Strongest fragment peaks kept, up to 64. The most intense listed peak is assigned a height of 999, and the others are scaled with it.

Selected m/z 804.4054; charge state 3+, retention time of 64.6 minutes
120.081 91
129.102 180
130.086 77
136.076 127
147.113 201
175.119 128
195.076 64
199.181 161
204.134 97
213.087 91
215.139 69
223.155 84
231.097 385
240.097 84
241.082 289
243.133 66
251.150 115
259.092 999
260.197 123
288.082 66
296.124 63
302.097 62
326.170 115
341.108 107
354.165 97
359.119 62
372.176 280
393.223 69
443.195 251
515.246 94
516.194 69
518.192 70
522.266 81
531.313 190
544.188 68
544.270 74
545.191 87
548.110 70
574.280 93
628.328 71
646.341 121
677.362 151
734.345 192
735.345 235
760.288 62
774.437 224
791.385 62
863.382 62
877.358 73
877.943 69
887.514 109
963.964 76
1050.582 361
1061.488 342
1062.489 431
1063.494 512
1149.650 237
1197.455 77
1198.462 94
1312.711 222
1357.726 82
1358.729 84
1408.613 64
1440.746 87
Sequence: EEIIGN[Deamidated]GEQQYVYLKDGDVIK - 95%
Calculated mass: 2410.1904 Da | Mass error: +1.7 ppm | Bonds covered: 12 of 20 | Source protein: Endoribonuclease LACTB2 (LACTB2, Q53H82) | Location: 111-131 | Protein's organism: Homo sapiens | Observed mass: 2410.194 Da | Residues whose order the peaks leave open: I4-N6, G7-Q10, G17-V19
Ions assigned:
147.113	y1
260.197	y2
531.313	y5
646.341	y6
774.437	y7
887.514	y8
1050.582	y9
1149.650	y10
1312.711	y11
877.943	y15(2+)
259.092	b2
372.176	b3
129.102	y1-H2O
130.086	y1-NH3
628.328	y6-H2O
241.082	b2-H2O
354.165	b3-H2O
231.097	a2
215.139	int. EI-CO
243.133	int. EI
288.082	int. DGD
302.097	int. N[Deamidated]GE
359.119	int. GN[Deamidated]GE
136.076	immonium Y

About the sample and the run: The sample derives from Homo sapiens. The sample: clinical group: histologically normal; time: adult; material: testis; extract: basic reversed-phase peptide fractionation; method: basic reversed-phase fractionation, LTQ Orbitrap Elite; fraction: 24. Cleavage enzyme: trypsin. Peptides were fragmented with HCD.